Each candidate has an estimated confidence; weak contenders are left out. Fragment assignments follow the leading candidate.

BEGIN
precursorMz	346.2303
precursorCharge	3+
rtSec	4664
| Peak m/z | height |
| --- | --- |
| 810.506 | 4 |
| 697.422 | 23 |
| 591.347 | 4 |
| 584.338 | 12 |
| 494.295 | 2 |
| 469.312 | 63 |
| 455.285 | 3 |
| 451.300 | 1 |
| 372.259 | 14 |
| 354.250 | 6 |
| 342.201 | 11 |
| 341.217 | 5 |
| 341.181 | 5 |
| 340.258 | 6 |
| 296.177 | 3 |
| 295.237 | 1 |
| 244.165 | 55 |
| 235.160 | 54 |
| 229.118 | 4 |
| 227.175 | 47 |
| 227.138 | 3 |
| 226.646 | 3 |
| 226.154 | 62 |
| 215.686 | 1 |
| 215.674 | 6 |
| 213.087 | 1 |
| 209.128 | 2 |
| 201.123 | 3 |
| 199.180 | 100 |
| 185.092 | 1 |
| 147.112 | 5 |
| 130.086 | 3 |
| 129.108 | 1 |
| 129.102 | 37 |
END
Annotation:
* 147.112 = y1+ +K
* 244.165 = y2+ +P
* 372.259 = y3+ +K
* 469.312 = y4+ +P
* 235.160 = y4++
* 584.338 = y5+ +D
* 697.422 = y6+ +L
* 810.506 = y7+ +I
* 227.175 = b2+ +II
* 340.258 = b3+ +I
* 129.102 = y1-H2O+
* 130.086 = y1-NH3+
* 226.154 = y2-H2O+
* 227.138 = y2-NH3+
* 354.250 = y3-H2O+
* 451.300 = y4-H2O+
* 226.646 = y4-NH3++
* 199.180 = a2+
* 185.092 = internal DP-CO
* 201.123 = internal LD-CO
* 213.087 = internal DP
* 229.118 = internal LD
* 341.181 = internal DPK
* 342.201 = internal ILD
* 455.285 = internal IILD
Candidates:
1. IIILDPKPK (confidence 99%)
Mods: none; Formula: C50H89N11O12; Monoisotopic mass: 1035.6692 Da; Precursor error: -0.1 ppm; Intensity explained: 95%; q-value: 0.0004

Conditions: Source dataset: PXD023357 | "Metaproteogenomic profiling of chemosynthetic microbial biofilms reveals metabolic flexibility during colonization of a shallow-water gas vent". Conditions of this sample: organism: microbial mat metagenome (Epsilon- and Gammaproteobacteria); material: filamentous microbial biofilm; setting: shallow-water marine gas vent, about 3 m depth; extract: total protein, Laemmli buffer and urea, in-gel trypsin digest; method: label-free nanoLC-MS/MS, C18, Q Exactive HF, data-dependent acquisition. Protease: trypsin.